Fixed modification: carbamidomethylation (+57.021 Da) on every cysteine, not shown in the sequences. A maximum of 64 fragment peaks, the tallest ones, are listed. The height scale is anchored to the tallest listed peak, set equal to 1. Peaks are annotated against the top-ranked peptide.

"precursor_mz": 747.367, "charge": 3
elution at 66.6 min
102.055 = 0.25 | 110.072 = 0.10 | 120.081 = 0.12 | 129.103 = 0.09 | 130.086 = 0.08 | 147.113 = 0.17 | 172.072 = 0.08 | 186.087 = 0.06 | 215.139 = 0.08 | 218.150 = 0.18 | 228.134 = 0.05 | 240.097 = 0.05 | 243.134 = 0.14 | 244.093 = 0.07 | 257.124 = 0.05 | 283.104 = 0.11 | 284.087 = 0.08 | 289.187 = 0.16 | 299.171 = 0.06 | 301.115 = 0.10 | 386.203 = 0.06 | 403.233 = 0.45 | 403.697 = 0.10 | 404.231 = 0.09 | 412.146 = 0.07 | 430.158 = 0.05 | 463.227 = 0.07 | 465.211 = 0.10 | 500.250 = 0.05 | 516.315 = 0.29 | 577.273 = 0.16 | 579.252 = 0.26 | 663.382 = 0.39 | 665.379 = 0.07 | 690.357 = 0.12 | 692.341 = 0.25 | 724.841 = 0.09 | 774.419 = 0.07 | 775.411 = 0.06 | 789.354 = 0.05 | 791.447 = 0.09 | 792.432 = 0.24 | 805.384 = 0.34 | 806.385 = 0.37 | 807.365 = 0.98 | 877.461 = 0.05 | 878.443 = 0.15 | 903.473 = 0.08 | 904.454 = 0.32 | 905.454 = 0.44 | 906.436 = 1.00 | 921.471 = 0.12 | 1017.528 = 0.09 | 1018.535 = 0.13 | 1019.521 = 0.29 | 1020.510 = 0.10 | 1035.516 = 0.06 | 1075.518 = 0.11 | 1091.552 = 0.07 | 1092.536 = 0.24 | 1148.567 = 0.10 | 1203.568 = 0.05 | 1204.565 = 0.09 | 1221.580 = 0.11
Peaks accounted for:
102.055,Imm-E
110.072,Imm-H
120.081,Imm-F
129.103,y1-H2O
130.086,y1-NH3
147.113,y1
218.150,y2
283.104,int(EGN-H2O)
301.115,int(EGN)
403.697,b7(2+)
430.158,int(EGNE)
465.211,b4
579.252,b5
692.341,b6
775.411,y7-H2O
789.354,b7-NH3
806.385,b7
877.461,a8
904.454,y8-H2O
905.454,b8
1018.535,b9
1075.518,y10-H2O
1204.565,y11-H2O
Assignment: [+27.9949]-LGEHNINVLEGNEQFVNSAK
Reliability: 0.35
Next best: another sequence or form (0.65)
Neutral mass: 2239.079 Da

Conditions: Organisms in this study: Mus musculus and Rattus norvegicus. Sample conditions: genotype: T178B knockdown (shRNA); treatment: affinity purification with anti-PTPRS; method: Q Exactive HF-X, HCD top25. The peptides come from proteins digested with trypsin.